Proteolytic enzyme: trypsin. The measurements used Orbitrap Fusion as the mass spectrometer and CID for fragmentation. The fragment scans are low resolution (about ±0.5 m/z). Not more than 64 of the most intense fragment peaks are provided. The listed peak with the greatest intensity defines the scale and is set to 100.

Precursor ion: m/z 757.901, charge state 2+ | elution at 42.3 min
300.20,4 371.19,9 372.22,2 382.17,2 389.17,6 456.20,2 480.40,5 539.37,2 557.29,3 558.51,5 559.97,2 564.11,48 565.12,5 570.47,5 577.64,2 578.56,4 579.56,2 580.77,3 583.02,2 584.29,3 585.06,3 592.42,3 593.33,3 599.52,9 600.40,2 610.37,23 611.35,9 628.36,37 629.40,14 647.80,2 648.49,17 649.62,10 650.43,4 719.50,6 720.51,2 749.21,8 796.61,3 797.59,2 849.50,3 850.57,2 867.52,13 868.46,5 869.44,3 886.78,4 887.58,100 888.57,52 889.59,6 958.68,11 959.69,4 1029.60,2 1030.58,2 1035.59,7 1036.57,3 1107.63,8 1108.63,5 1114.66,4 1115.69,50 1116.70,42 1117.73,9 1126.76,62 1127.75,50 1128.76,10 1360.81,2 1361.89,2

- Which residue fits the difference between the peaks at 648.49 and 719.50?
  The gap comes to 71.01. The residue that fits is alanine (A), residue mass 71.04.

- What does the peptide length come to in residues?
  16 residues long.

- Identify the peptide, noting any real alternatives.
  SETAPAAPAAPAPVEK(+8)
Chance of being right: 99%

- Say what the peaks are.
  300.20 b3-H2O | 371.19 b4-H2O | 389.17 b4 | 480.40 y4 | 539.37 b6-H2O | 557.29 b6 | 564.11 y12^2+ | 599.52 y13^2+ | 610.37 b7-H2O | 611.35 b7-H2O M+1 | 628.36 b7 | 629.40 b7 M+1 | 648.49 y6 | 719.50 y7 | 720.51 y7 M+1 | 849.50 b10-H2O | 850.57 b10-H2O M+1 | 867.52 b10 | 868.46 b10 M+1 | 887.58 y9 | 888.57 y9 M+1 | 958.68 y10 | 959.69 y10 M+1 | 1029.60 y11 | 1035.59 b12 | 1036.57 b12 M+1 | 1114.66 b13-H2O | 1126.76 y12 | 1127.75 y12 M+1 | 1360.81 b15 | 1361.89 b15 M+1

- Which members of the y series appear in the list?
  y4, y6, y7, y9, y10, y11, y12 and y13.

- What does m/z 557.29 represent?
  m/z 557.29: b6, the first 6 residues (SETAPA), charge 1+.